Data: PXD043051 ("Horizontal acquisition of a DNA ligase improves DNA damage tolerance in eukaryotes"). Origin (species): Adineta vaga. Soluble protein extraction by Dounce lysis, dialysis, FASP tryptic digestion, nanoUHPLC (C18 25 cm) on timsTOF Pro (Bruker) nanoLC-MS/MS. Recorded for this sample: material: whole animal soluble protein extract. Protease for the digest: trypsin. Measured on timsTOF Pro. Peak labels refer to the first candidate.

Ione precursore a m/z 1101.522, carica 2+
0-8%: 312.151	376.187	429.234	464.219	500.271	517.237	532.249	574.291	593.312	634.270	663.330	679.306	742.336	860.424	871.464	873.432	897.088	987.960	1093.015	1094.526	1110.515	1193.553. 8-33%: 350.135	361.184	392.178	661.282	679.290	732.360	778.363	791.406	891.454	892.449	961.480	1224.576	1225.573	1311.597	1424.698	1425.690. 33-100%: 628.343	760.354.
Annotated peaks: {"361.184": "y3", "628.343": "y6", "791.406": "y7", "1110.515": "y10", "1224.576": "y12", "1311.597": "y13", "1424.698": "y14", "392.178": "b3", "679.290": "b6", "778.363": "b7", "891.454": "b8", "1193.553": "b12", "661.282": "b6-H2O", "760.354": "b7-H2O", "873.432": "b8-H2O", "1093.015": "p-NH3++", "350.135": "int YAN[+0.9840]", "429.234": "int N[+0.9840]TVL", "1225.573": "y12 13C", "1425.690": "y14 13C"}
Candidate: DLYAN[+0.9840]TVLSGGTSMYPGIADR (95%)
Intensity explained: 74%; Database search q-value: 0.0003; Measured neutral mass: 2201.029 Da